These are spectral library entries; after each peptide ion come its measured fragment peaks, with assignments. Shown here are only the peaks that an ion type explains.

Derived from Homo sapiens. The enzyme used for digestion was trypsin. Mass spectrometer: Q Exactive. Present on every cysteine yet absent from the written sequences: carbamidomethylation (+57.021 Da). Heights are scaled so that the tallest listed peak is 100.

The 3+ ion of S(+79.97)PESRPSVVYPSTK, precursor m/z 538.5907
129.10 30 y1-H2O
130.08 13 y1-NH3
136.07 89 imm. Y
147.11 29 y1
167.08 23 b2-H3PO4
230.15 7 y2-H2O
248.16 28 y2
296.12 20 b3-H3PO4
414.23 16 y4-H2O
432.25 100 y4
482.93 32 y13+++
595.31 35 y5
610.84 83 y11++
666.35 34 y12-H2O++
675.36 76 y12++
694.38 8 y6
723.88 56 y13++
822.41 10 b8-H3PO4
921.48 6 b9-H3PO4
How sure: very high, 99%

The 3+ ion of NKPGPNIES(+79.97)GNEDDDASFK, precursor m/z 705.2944
120.08 15 imm. F
129.10 100 y1-H2O
147.11 21 y1
184.11 31 internal-PN-CO
212.10 12 internal-PN
225.13 13 b2-H2O
226.12 66 b2-NH3
243.15 28 b2
294.18 26 y2
366.18 29 internal-PGPN
381.21 30 y3
434.24 9 y4-H2O
452.25 33 y4
479.26 27 internal-PGPNI
567.28 26 y5
591.29 9 b6-NH3
608.31 34 b6
682.30 28 y6
721.40 14 b7
797.33 57 y7
810.35 19 y15-H3PO4++
887.38 71 y17-H3PO4++
908.36 13 y8-H2O
926.37 37 y8
1040.42 9 y9
1097.43 7 y10
1166.46 12 y11-H3PO4
1295.50 35 y12-H3PO4
How sure: very high, 99%

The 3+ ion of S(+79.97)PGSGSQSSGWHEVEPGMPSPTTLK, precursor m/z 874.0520
129.10 8 y1-H2O
130.08 4 y1-NH3
147.11 5 y1
167.08 15 b2-H3PO4
224.10 99 b3-H3PO4
265.06 6 b2
311.13 8 b4-H3PO4
368.16 9 b5-H3PO4
559.34 20 y5
569.23 7 b12-H3PO4++
633.76 17 b13-H3PO4++
683.29 7 b14-H3PO4++
743.43 48 y7
747.83 9 b15-H3PO4++
926.96 5 y17++
1000.42 9 b11-H3PO4
1028.54 100 y10
1150.03 20 y22++
1157.57 10 y11
How sure: very high, 99%